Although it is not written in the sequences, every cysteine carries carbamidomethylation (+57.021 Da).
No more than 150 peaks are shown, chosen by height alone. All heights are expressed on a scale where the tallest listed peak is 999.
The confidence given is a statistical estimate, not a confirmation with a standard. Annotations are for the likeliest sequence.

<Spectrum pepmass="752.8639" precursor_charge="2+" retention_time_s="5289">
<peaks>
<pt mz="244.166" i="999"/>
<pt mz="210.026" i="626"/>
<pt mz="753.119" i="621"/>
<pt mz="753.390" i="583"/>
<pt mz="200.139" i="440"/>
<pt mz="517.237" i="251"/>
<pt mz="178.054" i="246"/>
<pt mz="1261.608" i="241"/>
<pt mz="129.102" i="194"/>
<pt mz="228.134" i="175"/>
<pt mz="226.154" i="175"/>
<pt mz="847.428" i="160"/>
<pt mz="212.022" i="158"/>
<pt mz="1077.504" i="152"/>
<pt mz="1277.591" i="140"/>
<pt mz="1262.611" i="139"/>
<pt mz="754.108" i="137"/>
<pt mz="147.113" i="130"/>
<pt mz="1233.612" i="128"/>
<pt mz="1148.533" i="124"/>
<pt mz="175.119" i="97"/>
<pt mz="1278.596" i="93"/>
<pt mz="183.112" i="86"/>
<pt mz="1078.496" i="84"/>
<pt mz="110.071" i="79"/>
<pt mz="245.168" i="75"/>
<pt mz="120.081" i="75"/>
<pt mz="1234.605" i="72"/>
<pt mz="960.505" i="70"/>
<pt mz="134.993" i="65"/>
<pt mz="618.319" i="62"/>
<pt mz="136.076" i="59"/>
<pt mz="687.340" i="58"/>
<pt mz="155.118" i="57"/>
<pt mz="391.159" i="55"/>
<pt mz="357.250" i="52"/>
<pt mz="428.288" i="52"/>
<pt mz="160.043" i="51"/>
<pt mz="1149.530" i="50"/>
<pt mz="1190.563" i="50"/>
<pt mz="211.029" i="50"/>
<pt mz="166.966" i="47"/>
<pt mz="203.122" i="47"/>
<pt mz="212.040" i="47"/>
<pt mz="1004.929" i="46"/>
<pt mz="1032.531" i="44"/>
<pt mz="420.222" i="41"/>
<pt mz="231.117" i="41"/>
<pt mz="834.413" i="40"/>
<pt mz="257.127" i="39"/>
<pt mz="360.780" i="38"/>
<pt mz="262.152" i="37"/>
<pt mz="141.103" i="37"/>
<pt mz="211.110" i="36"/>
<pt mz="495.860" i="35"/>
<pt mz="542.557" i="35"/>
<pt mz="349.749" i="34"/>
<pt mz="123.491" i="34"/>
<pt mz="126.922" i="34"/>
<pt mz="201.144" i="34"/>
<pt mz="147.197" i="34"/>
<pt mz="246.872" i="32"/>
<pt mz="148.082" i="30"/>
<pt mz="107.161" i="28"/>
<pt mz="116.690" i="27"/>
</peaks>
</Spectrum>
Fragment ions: 175.119 = y1 +R, 262.152 = y2 +S, 618.319 = y5 +ENL, 847.428 = y7 +TQ, 960.505 = y8 +I, 1190.563 = y10 +DD, 1277.591 = y11 +S, 228.134 = b2 +NL, 687.340 = y12-NH3^2+, 211.110 = b2-NH3, 200.139 = a2, 201.144 = a2 M+1, 1278.596 = y11 M+1
Peptide call: NLSDDITQENLSR
Conf.: 99%
Not ruled out: n/a
PTMs: none
Calculated mass: 1503.7165 Da
Precursor mass error: -2.2 ppm
Share of listed intensity explained: 18%
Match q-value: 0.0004
Species: Leishmania tarentolae
Order taken from the database: N1-L2, T7-Q8, E9-L11

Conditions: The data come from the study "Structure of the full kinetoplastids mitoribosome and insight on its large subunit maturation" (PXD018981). The study covers Leishmania tarentolae and Trypanosoma cruzi cruzi. Enzymatic digestion was performed using trypsin. Instrument = Q Exactive; fragmentation = HCD.